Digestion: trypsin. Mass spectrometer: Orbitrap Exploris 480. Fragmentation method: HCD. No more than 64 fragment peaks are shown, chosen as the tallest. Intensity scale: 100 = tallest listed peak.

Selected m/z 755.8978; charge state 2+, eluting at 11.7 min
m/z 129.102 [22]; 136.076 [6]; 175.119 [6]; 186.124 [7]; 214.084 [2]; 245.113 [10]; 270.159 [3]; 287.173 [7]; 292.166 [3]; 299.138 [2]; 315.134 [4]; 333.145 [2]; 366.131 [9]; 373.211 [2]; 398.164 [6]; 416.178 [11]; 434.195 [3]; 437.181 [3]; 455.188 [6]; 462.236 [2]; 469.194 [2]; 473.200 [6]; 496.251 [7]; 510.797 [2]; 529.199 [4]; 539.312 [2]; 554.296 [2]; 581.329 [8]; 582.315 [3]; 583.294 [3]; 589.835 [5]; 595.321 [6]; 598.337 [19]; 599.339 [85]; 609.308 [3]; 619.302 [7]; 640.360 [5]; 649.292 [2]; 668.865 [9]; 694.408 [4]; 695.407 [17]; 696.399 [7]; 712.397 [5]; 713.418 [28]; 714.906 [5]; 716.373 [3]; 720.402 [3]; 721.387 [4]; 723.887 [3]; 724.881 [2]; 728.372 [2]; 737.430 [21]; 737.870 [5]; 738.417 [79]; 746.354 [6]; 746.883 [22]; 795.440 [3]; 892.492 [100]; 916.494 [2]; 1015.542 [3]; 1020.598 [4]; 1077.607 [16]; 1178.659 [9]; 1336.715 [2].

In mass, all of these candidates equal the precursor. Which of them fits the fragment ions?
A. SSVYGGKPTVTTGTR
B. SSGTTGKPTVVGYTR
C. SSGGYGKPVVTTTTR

B, sequence SSGTTGKPTVVGYTR.

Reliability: confident
Explained peaks: 175.119 [y1], 496.251 [y4], 595.321 [y5], 795.440 [y7], 892.492 [y8], 1020.598 [y9], 510.797 [y9(2+)], 1077.607 [y10], 539.312 [y10(2+)], 1178.659 [y11], 589.835 [y11(2+)], 640.360 [y12(2+)], 1336.715 [y13], 668.865 [y13(2+)], 333.145 [b4], 434.195 [b5], 619.302 [b7], 1015.542 [b11], 214.084 [b3-H2O], 315.134 [b4-H2O], 416.178 [b5-H2O], 473.200 [b6-H2O], 609.308 [b13-H2O(2+)], 746.883 [precursor-H2O(2+)], 287.173 [internal TGK], 136.076 [imm. Y]